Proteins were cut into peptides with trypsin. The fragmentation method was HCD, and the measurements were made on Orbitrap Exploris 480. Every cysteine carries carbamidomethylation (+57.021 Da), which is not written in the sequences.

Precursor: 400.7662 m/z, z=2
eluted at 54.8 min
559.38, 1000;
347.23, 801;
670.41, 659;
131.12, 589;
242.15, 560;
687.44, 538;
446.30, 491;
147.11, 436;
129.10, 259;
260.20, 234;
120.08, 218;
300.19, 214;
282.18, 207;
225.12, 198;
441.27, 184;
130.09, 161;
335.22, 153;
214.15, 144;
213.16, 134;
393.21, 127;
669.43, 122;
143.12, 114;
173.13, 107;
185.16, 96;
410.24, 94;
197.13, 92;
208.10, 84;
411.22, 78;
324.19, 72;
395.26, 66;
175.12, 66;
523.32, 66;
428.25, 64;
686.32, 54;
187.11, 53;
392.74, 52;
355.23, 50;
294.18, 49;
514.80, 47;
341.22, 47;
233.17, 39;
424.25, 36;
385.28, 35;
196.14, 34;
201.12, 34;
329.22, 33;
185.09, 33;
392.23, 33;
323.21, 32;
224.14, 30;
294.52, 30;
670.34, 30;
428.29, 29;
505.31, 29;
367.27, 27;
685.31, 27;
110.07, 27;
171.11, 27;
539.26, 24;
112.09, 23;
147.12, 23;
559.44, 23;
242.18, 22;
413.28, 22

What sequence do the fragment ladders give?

The neutral mass calculated from the precursor m/z 400.7662 and charge 2+ is 799.518 Da.

Reading from the C-terminal end, the y series starts at water plus a proton (19.018):
y1 147.11: +128.09 = K
y2 260.20: +113.09 = L/I
y3 347.23: +87.03 = S
y4 446.30: +99.07 = V
y5 559.38: +113.08 = L/I
y6 687.44: +128.06 = Q
Going from the last y ion to the whole peptide (MH+): 113.09 = L/I

b ladder, starting at 1.007 for a proton, read from the N-terminus:
b2 242.15: +241.14 = a gap consistent with L/I + Q
b3 355.23: +113.08 = L/I

The matched sequence, IQIVSLK, has a theoretical mass of 799.517 Da. These steps cannot tell L from I.

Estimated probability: 0.99
Peak labels:
129.10	y1-H2O
130.09	y1-NH3
147.11	y1
173.13	internal-SL-CO
185.16	internal-IV-CO
187.11	internal-VS
201.12	internal-SL
213.16	internal-IV
214.15	a2
224.14	b2-H2O
225.12	b2-NH3
242.15	b2
242.18	y2-H2O
260.20	y2
282.18	internal-IVS-H2O
300.19	internal-IVS
329.22	y3-H2O
335.22	y6-H2O(2+)
341.22	internal-QIV
347.23	y3
355.23	b3
413.28	internal-IVSL
428.25	internal-QIVS
428.29	y4-H2O
446.30	y4
523.32	b5-H2O
559.38	y5
669.43	y6-H2O
670.41	y6-NH3
687.44	y6